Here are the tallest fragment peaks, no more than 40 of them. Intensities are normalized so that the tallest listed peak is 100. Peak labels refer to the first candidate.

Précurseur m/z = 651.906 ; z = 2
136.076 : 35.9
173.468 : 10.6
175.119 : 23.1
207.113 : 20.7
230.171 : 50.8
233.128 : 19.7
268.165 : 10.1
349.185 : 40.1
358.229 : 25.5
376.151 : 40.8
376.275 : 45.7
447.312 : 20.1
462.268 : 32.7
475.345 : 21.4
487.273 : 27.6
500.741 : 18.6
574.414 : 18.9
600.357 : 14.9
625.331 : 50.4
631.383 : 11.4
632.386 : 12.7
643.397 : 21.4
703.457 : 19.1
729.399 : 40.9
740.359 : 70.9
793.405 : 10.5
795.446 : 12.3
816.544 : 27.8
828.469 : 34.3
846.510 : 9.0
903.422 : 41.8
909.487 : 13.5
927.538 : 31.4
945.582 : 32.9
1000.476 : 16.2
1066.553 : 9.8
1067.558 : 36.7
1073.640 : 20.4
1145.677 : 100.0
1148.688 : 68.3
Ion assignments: y1 +K[TMT6plex] = 376.28; y2 +V = 475.35; y3 +V = 574.41; y4 +E = 703.46; y5 +L = 816.54; y6 +E = 945.58; b1 +[TMT6plex]-Q = 358.23; b2 +E = 487.27; b3 +L = 600.36; b4 +E = 729.40; b5 +V = 828.47; b6 +V = 927.54; precursor-NH3 2+ = 643.40; whole tag = 230.17
Suggested sequence: [TMT6plex]-QELEVVK[TMT6plex]
Conf.: very strong
Also possible: none in contention
PTMs: a TMT 6/10/11-plex tag on the N-terminus and a TMT 6/10/11-plex tag on K7
Calculated monoisotopic mass: 1301.7960 Da
Matched intensity: 35%
Backbone bonds with an ion: 6 of 6
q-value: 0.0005
Source protein: Complex 1 LYR protein domain-containing protein (CHLRE_08g382850v5, A8IZ28)
Position in protein: 59-65
Measured neutral mass: 1301.797 Da
Order not fixed by the main ion series: none

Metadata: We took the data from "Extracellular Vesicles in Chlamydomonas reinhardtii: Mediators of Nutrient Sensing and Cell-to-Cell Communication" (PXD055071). The sample was prepared from Chlamydomonas reinhardtii. Recorded for this sample: material: extracellular vesicles from culture medium. enzyme=trypsin. Note that the data were acquired on Orbitrap Fusion with HCD fragmentation.